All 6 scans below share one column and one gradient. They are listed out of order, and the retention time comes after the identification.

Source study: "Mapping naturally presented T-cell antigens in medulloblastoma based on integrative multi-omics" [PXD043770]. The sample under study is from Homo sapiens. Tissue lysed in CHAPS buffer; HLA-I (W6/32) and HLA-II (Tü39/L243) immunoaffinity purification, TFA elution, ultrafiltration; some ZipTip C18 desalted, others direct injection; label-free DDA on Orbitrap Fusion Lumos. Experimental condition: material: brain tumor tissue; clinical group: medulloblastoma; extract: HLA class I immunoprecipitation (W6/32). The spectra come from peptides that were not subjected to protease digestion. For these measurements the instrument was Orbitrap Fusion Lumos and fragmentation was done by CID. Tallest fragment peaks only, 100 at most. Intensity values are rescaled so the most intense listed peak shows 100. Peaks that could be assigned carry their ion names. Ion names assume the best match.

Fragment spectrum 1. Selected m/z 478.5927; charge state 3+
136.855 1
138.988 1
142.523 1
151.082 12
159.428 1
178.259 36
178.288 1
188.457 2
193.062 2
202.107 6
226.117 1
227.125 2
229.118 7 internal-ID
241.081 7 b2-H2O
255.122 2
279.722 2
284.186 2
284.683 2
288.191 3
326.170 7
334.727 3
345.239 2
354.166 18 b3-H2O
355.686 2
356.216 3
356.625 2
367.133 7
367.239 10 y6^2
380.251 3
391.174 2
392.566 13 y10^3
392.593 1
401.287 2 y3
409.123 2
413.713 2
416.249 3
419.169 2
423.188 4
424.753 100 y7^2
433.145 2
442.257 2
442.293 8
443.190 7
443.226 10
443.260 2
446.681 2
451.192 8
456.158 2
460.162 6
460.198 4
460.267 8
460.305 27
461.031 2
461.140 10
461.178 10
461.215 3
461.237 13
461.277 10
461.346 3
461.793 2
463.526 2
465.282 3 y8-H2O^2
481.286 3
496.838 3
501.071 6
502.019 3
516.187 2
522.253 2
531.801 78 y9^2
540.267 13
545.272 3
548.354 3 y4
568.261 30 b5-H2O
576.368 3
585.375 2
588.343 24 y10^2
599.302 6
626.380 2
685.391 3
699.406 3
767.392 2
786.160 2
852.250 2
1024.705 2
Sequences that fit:
#1 EEIDVDGKFIRL (confidence 99%)
RT: 65.4 min

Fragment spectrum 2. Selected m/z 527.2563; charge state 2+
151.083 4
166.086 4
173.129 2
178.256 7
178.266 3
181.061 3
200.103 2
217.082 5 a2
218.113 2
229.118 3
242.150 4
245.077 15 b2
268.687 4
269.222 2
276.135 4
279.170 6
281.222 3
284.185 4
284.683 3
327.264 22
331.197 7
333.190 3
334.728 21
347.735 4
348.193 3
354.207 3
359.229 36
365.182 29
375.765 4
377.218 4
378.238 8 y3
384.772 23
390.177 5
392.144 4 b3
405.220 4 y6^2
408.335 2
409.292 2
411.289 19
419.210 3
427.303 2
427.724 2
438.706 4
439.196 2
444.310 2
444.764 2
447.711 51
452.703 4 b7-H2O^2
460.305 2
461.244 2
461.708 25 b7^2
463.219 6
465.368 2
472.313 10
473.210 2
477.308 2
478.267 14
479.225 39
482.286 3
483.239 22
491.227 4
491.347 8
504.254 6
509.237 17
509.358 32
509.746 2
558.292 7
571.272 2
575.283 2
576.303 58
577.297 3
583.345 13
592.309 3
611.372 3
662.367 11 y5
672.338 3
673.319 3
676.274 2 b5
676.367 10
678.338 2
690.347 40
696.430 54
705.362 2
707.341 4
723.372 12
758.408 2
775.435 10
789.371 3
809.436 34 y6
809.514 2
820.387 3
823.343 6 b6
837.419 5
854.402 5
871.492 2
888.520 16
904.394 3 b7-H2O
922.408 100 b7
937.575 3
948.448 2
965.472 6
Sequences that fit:
#1 DEFFHFVL (confidence 99%)
Further peaks fit a co-eluting peptide: SLFDLNFQA, charge 2, m/z 527.76; its peaks: y2 218.113, b3 348.193, y3 365.182, b4 463.219, y4 479.225, b5 576.303, y5 592.309, b6 690.347, b7 837.419, y7 854.402, b8 965.472
RT: 90.5 min

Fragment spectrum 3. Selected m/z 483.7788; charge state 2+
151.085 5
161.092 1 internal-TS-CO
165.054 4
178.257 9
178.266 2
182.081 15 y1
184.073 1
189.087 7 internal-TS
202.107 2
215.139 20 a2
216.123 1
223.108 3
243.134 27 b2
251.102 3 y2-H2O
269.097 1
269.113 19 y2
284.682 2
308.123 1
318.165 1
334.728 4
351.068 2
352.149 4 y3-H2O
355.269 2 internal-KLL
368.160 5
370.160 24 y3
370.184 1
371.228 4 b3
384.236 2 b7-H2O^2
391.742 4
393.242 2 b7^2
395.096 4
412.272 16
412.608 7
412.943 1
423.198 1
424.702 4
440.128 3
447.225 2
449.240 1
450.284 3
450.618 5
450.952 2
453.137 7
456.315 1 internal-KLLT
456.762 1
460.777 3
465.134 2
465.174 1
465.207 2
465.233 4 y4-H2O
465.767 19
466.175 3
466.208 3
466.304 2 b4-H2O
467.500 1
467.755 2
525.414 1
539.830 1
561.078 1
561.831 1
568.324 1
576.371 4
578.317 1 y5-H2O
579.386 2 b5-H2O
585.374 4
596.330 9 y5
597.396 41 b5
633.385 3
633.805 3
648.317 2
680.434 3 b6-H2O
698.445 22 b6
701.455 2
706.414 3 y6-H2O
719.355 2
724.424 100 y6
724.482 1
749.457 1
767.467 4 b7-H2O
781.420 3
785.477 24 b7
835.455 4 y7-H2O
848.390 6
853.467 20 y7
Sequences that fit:
#1 IEKLLTSY (confidence 99%)
RT: 50.4 min

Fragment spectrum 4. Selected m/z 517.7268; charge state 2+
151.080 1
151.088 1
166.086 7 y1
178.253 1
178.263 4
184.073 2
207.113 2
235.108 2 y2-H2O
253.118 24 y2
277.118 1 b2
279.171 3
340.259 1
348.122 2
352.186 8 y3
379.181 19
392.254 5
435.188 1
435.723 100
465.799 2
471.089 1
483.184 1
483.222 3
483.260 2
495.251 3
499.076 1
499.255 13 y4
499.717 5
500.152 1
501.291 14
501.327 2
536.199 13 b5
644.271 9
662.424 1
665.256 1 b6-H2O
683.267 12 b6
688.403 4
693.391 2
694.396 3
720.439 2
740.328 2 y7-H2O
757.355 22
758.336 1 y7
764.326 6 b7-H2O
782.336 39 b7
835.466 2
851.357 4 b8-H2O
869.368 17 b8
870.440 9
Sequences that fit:
#1 FESGDFVSF (confidence 99%)
Further peaks fit a co-eluting peptide: M(+15.99)EAPAQLLF, charge 2, m/z 518.26; its peaks: y2 279.171, b3 348.122, y3 392.254, b6 644.271, y6 688.403, b7 757.355, b8 870.440
RT: 77.0 min

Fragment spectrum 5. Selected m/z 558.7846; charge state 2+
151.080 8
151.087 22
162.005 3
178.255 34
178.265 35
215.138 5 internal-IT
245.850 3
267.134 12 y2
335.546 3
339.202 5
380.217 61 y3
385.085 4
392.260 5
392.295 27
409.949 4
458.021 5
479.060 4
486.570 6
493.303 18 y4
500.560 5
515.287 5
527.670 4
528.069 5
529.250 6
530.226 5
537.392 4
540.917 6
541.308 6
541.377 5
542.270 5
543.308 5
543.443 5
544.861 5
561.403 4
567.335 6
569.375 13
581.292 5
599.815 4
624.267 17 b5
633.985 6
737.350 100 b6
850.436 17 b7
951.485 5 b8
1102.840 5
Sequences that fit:
#1 AYPEYLITF (confidence 99%)
RT: 89.1 min

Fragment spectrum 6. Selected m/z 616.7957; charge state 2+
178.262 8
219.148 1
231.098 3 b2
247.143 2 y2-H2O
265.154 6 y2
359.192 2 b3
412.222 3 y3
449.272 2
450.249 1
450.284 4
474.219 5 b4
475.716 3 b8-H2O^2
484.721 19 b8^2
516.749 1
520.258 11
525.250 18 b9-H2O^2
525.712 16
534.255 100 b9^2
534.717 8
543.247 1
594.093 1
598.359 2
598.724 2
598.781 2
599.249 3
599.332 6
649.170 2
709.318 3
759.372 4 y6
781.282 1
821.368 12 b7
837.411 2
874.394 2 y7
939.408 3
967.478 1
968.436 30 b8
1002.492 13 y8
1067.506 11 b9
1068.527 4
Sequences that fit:
#1 TEKDPSYFVF (confidence 99%)
RT: 67.7 min